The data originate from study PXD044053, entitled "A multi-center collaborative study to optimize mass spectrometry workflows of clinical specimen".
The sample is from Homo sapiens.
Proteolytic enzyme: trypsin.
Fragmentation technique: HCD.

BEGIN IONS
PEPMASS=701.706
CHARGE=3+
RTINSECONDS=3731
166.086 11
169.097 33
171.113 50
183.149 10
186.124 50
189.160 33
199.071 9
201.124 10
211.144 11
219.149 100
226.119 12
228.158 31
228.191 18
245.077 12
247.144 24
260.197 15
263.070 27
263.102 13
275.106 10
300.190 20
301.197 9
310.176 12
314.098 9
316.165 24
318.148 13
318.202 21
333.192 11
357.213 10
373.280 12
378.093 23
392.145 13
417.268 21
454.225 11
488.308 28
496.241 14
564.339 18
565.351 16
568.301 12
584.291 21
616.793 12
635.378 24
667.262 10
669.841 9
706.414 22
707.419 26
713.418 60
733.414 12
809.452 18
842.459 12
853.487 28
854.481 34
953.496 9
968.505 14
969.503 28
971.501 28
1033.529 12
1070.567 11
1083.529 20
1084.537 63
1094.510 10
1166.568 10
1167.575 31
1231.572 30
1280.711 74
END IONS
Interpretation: unidentified
Precursor neutral mass: 2102.096 Da